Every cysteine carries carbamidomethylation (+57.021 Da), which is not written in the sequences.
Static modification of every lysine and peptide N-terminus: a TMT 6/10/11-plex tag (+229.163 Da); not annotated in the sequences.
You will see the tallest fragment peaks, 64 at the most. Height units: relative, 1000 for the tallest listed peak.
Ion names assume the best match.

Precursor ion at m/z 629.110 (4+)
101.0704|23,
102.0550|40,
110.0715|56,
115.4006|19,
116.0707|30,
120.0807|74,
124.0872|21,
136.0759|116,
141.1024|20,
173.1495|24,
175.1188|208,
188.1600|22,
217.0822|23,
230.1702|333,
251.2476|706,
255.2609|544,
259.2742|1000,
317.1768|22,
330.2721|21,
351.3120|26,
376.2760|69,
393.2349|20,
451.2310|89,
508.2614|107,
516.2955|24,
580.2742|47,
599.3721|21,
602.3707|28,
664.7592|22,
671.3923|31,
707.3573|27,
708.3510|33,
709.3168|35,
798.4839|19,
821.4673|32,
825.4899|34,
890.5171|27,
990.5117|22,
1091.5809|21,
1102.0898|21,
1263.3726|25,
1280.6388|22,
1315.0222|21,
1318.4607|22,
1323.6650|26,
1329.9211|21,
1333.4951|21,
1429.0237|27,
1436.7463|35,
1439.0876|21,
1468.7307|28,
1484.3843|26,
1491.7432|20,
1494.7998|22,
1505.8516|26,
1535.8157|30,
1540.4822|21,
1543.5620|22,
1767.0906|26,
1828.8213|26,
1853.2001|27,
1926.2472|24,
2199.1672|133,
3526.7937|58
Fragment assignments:
175.12,y1 +R
451.23,y3 +FE
580.27,y4 +E
709.32,y5 +E
1323.67,y8 +EQK
1436.75,y9 +I
1535.82,y10 +V
393.23,b1 +Y
508.26,b2 +D
602.37,b9^3
101.07,immonium Q
102.06,immonium E
120.08,immonium F
136.08,immonium Y
230.17,intact tag
Candidate: YDKLVIEQKEEFER, 0.99
PTMs: only the fixed ones | Molecular formula: C106[13C]12H188N23[15N]3O33 | Monoisotopic mass: 2512.4146 Da | Cleavages seen: 9 of 13 | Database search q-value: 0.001 | Protein: Uncharacterized protein (MGAL_10B018132, A0A8B6GAU2) | Species: Mytilus galloprovincialis

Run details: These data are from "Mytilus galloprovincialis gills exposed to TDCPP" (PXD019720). Sample origin: Mytilus galloprovincialis. Conditions of this sample: run type: fraction series; material: gills; mixed conditions: control, solvent control (acetone) and TDCPP 10 µg/L at 7 and 28 days; extract: high pH reversed-phase peptide fraction; fraction: fraction 4. The peptides result from digestion with trypsin. Instrument = LTQ Orbitrap Elite.